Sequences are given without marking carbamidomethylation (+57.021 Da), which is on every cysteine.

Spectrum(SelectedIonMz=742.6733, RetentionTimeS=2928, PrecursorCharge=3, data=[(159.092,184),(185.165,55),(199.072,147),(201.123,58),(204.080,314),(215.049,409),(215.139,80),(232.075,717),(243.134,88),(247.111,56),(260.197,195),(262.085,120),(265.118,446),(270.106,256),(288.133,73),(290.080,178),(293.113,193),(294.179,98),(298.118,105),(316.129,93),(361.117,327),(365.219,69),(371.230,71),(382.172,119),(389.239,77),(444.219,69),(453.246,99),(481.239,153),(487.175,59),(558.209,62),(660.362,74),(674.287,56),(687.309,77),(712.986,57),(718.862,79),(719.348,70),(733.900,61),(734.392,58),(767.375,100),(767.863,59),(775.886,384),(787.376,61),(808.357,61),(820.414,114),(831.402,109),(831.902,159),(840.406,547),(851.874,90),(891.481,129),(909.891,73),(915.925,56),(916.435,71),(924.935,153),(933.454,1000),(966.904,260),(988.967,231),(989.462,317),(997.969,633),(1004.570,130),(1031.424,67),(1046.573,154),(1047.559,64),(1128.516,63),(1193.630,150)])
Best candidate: ACEWENNEFILCRDELK [0.99]
Chemical formula: C95H144N26O32S2; Precursor mass error: +4.5 ppm; Share of listed intensity explained: 63%; Cleavages seen: 10 of 16; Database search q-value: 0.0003; Protein match: NADH dehydrogenase [ubiquinone] 1 alpha subcomplex subunit 8 (PSYICH_LOCUS3389, A0A9P0CPE0); Location: 37-53; Species: Psylliodes chrysocephalus; Neutral mass: 2224.998 Da; Residues whose order the peaks leave open: A1-C2, N7-E8, I10-C12, R13-D14, L16-K17
Assigned peaks:
  159.092 W immonium
  204.080 a2+
  215.139 internal EL-CO
  232.075 b2+
  243.134 internal EL
  260.197 y2+
  262.085 internal CE-CO
  288.133 internal EW-CO
  290.080 internal CE
  298.118 internal EW-H2O
  316.129 internal EW
  361.117 b3+
  371.230 y3-H2O+
  389.239 y3+
  487.175 internal ENNE
  660.362 y5+
  718.862 y11++
  767.375 y12-NH3++
  775.886 y12++
  831.402 y13-H2O++
  831.902 y13-NH3++
  840.406 y13++
  924.935 y14-NH3++
  933.454 y14++
  988.967 y15-H2O++
  989.462 y15-NH3++
  997.969 y15++
  1046.573 y8+
  1193.630 y9+

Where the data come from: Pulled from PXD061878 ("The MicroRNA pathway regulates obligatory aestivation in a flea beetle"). Sample organism: Psylliodes chrysocephalus. The sample: material: whole body, adult females (pool of 4). Cleavage enzyme: trypsin. The measurements used Q Exactive as the mass spectrometer and HCD for fragmentation.